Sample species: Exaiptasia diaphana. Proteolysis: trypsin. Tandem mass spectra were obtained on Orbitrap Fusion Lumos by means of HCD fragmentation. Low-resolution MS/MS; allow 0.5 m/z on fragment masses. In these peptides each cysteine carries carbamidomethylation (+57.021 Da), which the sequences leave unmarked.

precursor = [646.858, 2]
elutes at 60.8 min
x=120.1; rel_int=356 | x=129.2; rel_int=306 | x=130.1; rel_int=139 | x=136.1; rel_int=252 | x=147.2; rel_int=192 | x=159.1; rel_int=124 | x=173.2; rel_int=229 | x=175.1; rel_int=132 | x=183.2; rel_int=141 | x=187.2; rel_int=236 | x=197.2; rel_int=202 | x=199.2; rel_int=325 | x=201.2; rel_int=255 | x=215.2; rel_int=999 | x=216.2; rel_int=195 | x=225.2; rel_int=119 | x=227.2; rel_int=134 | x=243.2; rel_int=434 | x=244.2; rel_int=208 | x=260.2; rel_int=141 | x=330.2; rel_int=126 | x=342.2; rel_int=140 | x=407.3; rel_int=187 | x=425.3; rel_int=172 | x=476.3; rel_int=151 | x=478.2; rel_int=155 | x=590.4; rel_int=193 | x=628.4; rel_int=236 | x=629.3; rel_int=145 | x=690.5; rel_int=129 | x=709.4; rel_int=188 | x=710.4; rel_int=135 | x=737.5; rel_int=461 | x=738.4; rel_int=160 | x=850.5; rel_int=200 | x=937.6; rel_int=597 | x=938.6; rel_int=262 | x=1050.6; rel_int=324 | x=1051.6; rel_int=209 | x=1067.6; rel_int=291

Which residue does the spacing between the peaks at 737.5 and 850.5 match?
Here the gap is 113.0, a match for leucine or isoleucine (L/I) with its residue mass of 113.1.

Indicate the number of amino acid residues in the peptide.
The peptide has 11 residues.

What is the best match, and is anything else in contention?
EIISIFNTDIK (very high)

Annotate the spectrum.
120.1 (immonium F), 129.2 (y1-H2O), 147.2 (y1), 215.2 (a2), 225.2 (b2-H2O), 243.2 (b2), 260.2 (y2), 425.3 (b4-H2O), 476.3 (y4), 590.4 (y5), 737.5 (y6), 738.4 (y6+i), 850.5 (y7), 937.6 (y8), 938.6 (y8+i), 1050.6 (y9), 1051.6 (y9+i)